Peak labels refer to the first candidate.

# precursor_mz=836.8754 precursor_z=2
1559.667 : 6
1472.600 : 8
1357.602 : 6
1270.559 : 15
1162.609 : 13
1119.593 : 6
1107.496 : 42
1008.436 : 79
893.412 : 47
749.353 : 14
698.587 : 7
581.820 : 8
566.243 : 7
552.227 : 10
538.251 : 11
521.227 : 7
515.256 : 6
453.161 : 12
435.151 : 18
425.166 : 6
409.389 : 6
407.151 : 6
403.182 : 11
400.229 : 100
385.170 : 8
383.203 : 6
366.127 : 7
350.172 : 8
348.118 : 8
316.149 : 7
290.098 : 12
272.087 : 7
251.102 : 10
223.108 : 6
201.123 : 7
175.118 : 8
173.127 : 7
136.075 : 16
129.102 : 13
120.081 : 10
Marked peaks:
- y1, 175.118
- y3, 400.229
- y4, 515.256
- y6, 749.353
- y8, 893.412
- y9, 1008.436
- y10, 1107.496
- y11, 1270.559
- y12, 1357.602
- y14, 1559.667
- b2, 201.123
- b3, 316.149
- b4, 403.182
- b5, 566.243
- y3-NH3, 383.203
- b4-H2O, 385.170
- a2, 173.127
- a5, 538.251
- int(SY-CO), 223.108
- int(SY), 251.102
- int(SDS-H2O), 272.087
- int(SDS), 290.098
- int(DSY-H2O), 348.118
- int(SYV), 350.172
- int(DSY), 366.127
- int(SDSY), 453.161
- imm. F, 120.081
- imm. Y, 136.075
Leading candidate: ISDSYVDGSSFDPQR
Posterior probability: 0.99
Modified residues: none | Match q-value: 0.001 | Protein match: Serine/arginine repetitive matrix protein 2 (Srrm2, Q8BTI8) | Protein positions: 141-155 | Protein's organism: Mus musculus | Observed mass: 1671.736 Da | Residues the ladder does not order: G8-S9, S10-F11, P13-Q14

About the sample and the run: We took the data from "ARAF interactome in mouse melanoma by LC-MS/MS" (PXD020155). The biological source of the sample is Mus musculus. Conditions of this sample: strain: NRAS-mutated mouse melanoma cells; material: cultured melanoma cells; medium: HAM F-12 with 10% fetal bovine serum; extract: anti-ARAF immunoprecipitation, on-bead tryptic digest. Proteins were digested with trypsin. Fragmentation was carried out by HCD, with Q Exactive HF-X as the instrument.